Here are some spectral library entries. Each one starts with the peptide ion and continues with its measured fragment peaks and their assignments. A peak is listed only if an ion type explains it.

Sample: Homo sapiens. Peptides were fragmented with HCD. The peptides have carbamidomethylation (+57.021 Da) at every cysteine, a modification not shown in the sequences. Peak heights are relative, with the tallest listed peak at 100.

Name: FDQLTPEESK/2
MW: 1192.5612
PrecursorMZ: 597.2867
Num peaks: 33
84.045 19 Imm-E-H2O
86.097 43 Imm-L/I
101.071 59 Imm-Q
102.055 9 Imm-E
120.081 100 Imm-F
129.102 9 y1-H2O
147.113 10 y1
189.087 13 internal ES-CO
199.071 11 internal ES-H2O
215.139 5 internal LT
217.079 13 internal ES
227.102 7 internal PE
234.144 18 y2
235.107 22 a2
244.092 17 internal DQ
263.102 28 b2
295.146 9 y5 2+
345.177 10 y3-H2O
356.145 11 internal PEE
363.190 10 y3
391.161 34 b3
443.178 6 internal PEES
457.238 19 y8-H2O 2+
492.230 6 y4
571.271 8 y5-H2O
589.282 97 y5
672.323 7 y6-H2O
690.329 62 y6
785.395 6 y7-H2O
803.413 28 y7
914.450 16 y8-NH3
931.471 10 y8
1046.498 13 y9
Assignment confidence: very strong, 99%

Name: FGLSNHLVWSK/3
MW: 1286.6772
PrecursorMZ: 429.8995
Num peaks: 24
110.072 5 Imm-H
120.081 100 Imm-F
129.102 9 y1-H2O
130.086 4 y1-NH3
143.118 10 internal GL-CO
147.113 10 y1
159.092 6 Imm-W
171.113 2 internal GL
177.103 7 a2
205.097 6 b2
216.134 2 y2-H2O
234.144 12 y2
339.138 2 internal SNH
385.222 2 y6 2+
420.223 7 y3
452.224 2 internal LSNH
477.248 5 y8-NH3 2+
485.759 7 y8 2+
519.293 5 y4
533.792 2 y9-NH3 2+
542.300 4 y9 2+
570.811 21 y10 2+
632.374 7 y5
970.507 2 y8
Assignment confidence: very strong, 99%

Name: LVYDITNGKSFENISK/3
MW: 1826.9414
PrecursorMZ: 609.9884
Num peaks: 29
102.055 11 Imm-E
120.081 58 Imm-F
129.102 81 y1-H2O
130.086 10 y1-NH3
136.076 72 Imm-Y
147.113 15 y1
185.165 100 a2
186.123 10 internal GK
197.128 7 internal IT-H2O
201.123 22 internal IS
213.160 26 b2
215.139 10 internal IT
216.134 18 y2-H2O
229.118 10 internal DI
234.144 29 y2
251.102 8 internal YD-CO
279.097 24 internal YD
461.273 8 y4
612.814 7 y11 2+
613.313 7 y11 2+ isotope
669.359 6 y12 2+
726.878 6 y13 2+
737.380 7 y6
808.401 9 y14 2+
824.414 19 y7
1009.523 9 y9
1123.570 6 y10
1124.573 7 y10 isotope
1224.604 9 y11
Assignment confidence: very strong, 99%

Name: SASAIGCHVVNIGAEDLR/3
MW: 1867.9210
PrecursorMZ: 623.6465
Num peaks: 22
110.071 25 Imm-H
131.081 100 a2
159.076 68 b2
175.119 23 y1
201.123 16 internal DL-CO
228.097 27 b3-H2O
229.118 12 internal DL
246.107 14 b3
288.202 92 y2
299.134 26 b4-H2O
317.144 11 b4
355.118 17 internal GCH
403.230 9 y3
603.310 12 y5
660.329 67 y6
720.355 10 y13 2+
725.334 9 b15-NH3 2+
773.411 15 y7
855.931 14 y16 2+
887.456 32 y8
986.524 40 y9
1085.591 15 y10
Assignment confidence: very strong, 99%